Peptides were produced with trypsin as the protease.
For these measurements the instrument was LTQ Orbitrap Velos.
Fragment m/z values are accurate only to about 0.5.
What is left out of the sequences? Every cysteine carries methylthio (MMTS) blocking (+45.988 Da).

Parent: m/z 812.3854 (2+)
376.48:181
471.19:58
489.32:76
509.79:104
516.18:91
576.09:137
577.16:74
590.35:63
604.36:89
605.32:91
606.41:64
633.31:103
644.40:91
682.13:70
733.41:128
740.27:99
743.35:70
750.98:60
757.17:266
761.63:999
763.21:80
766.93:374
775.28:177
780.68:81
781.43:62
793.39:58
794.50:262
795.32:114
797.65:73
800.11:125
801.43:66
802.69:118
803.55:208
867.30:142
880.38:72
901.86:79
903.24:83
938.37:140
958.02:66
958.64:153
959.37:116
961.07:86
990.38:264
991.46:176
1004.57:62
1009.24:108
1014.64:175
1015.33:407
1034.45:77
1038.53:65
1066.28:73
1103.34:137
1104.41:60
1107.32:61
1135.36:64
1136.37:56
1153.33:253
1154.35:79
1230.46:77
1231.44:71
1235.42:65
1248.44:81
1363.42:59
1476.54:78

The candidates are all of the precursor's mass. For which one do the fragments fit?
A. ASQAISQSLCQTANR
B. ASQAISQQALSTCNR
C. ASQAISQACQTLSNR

The answer is C, ASQAISQACQTLSNR.

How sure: 99%
Annotation:
| m/z | ion |
|---|---|
| 757.17 | b8 |
| 1153.33 | y10 |
| 803.55 | precursor-H2O++ |
| 867.30 | y7 |
| 938.37 | y8 |
| 733.41 | y13++ |
| 740.27 | b8-NH3 |
| 1248.44 | b12 |
| 1154.35 | y10 M+1 |
| 1230.46 | b12-H2O |
| 1034.45 | b10 |
| 489.32 | y4 |
| 1066.28 | y9 |
| 590.35 | y5 |
| 1107.32 | a11 |